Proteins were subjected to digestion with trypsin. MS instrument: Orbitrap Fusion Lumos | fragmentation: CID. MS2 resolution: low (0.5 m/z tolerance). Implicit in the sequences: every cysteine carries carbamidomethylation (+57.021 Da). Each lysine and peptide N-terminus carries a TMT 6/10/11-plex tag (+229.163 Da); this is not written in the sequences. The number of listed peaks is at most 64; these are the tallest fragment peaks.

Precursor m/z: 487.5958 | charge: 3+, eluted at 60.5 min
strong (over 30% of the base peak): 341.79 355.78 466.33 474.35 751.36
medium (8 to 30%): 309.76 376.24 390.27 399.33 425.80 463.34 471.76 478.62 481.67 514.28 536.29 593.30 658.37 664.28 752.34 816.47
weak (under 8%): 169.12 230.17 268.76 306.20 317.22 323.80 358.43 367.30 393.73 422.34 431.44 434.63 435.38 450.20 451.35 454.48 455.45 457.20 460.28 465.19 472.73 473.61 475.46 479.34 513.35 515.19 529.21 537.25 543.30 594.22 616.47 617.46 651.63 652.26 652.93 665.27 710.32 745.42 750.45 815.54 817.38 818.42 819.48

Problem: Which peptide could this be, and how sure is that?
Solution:
1) M(+15.99)HPVSAGCK 0.99

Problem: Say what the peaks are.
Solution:
m/z 376.24: y1+
m/z 536.29: y2+
m/z 593.30: y3+
m/z 664.28: y4+
m/z 751.36: y5+
m/z 474.35: y7++
m/z 514.28: b2+
m/z 710.32: b4+
m/z 355.78: b4++
m/z 399.33: b5++
m/z 463.34: b7++
m/z 390.27: b5-H2O++
m/z 425.80: y6++ or b6-H2O++
m/z 481.67: precursor-H2O+++
m/z 515.19: b2+ isotope
m/z 537.25: y2+ isotope
m/z 594.22: y3+ isotope
m/z 665.27: y4+ isotope
m/z 752.34: y5+ isotope

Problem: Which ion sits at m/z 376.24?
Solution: The peak at m/z 376.24 comes from y1+, that is, the last residue (K), charge 1+.